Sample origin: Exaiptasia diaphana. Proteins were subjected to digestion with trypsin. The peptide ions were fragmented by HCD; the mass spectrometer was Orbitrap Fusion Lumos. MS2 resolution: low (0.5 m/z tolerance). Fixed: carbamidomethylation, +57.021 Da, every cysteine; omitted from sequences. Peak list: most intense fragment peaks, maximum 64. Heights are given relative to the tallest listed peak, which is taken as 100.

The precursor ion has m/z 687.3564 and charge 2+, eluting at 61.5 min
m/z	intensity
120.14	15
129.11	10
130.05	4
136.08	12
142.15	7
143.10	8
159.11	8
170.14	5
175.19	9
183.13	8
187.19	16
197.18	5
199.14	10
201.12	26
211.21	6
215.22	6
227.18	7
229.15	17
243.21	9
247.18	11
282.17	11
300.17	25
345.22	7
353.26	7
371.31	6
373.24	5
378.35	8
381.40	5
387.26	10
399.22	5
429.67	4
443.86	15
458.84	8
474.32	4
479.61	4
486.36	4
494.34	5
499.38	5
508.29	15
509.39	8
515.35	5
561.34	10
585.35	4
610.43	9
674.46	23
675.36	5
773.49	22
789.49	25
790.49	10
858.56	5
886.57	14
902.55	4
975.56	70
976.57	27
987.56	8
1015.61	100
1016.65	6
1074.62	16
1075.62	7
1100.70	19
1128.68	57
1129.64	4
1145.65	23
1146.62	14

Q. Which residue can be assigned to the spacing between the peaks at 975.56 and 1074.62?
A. A difference of 99.06 is observed; it matches valine (V), residue mass 99.07.

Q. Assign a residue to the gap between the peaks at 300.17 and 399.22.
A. With a residue mass of 99.07, valine (V) matches the gap of 99.05.

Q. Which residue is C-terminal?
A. R, arginine.

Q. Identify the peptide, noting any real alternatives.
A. EVAVWDLSEGLR, probability 0.99

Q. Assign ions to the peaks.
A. 975.56 -> y8 | 1128.68 -> y10-17 | 976.57 -> y8 iso1 | 201.12 -> a2 | 789.49 -> y7 | 300.17 -> b3 | 1145.65 -> y10 | 674.46 -> y6 | 229.15 -> b2 | 1074.62 -> y9 | 1146.62 -> y10 iso1 | 282.17 -> b3-18 | 561.34 -> y5 | 790.49 -> y7 iso1 | 175.19 -> y1 | 159.11 -> imm(W) | 345.22 -> y3 | 1075.62 -> y9 iso1 | 211.21 -> b2-18 | 371.31 -> a4 | 381.40 -> b4-18 | 675.36 -> y6 iso1 | 399.22 -> b4 | 474.32 -> y4 | 1129.64 -> y10-17 iso1 | 585.35 -> b5

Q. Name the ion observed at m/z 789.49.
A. m/z 789.49 is y7: the last 7 residues (DLSEGLR), charge 1+.

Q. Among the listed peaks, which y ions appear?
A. y1, y3, y4, y5, y6, y7, y8, y9 and y10.

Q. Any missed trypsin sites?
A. There are none.

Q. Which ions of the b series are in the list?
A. b2, b3, b4 and b5.